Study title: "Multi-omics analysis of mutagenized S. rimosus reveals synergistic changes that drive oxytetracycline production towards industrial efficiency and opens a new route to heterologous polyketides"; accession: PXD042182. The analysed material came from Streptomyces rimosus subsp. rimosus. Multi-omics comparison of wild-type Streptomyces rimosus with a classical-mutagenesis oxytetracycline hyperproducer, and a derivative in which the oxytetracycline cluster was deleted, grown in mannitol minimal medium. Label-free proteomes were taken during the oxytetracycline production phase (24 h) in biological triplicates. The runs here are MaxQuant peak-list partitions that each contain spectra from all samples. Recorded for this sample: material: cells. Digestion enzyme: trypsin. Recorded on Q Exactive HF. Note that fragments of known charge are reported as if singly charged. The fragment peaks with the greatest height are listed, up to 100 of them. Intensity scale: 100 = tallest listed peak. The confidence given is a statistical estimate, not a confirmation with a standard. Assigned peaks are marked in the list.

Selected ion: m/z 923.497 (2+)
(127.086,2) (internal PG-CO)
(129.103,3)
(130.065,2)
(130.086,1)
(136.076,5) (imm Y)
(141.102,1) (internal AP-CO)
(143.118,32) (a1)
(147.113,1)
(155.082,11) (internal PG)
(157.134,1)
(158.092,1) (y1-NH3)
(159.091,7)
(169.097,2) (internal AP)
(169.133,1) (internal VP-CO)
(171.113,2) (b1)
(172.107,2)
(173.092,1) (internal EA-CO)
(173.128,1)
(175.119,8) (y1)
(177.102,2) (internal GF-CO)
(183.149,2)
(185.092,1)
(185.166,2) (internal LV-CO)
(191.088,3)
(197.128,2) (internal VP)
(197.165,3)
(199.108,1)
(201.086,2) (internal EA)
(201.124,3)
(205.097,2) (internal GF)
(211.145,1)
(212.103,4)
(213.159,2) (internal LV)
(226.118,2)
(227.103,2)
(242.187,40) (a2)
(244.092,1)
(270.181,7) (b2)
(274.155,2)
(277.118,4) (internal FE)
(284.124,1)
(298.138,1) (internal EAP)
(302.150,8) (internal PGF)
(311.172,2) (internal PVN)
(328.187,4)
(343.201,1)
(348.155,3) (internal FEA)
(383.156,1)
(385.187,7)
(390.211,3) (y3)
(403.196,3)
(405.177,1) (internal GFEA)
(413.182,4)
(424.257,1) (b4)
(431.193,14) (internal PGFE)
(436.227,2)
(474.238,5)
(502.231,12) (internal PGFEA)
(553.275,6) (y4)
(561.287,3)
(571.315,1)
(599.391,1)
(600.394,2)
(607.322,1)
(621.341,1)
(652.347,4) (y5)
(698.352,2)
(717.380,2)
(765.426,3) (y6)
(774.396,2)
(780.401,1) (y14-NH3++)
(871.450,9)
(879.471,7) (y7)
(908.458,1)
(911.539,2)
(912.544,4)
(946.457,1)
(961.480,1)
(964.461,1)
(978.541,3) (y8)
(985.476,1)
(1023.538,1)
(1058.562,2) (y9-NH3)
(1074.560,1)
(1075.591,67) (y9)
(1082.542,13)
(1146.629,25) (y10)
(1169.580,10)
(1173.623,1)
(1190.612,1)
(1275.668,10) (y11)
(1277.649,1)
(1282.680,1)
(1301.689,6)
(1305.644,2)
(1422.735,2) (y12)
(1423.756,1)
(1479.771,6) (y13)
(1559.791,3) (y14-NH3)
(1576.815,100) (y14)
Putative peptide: [+57.0215]-LVPGFEAPVNLVYSQR
P(correct): 0.90
Alternative assignments: none close
Modified residues: carbamidomethylation on the N-terminus
Calculated mass: 1844.9785 Da
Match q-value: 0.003
Protein: Glutamine synthetase (glnA3, A0ABY3Z7X3)
Location: 321-336
Taxon: Streptomyces rimosus
Order not shown by the fragments: S14-Q15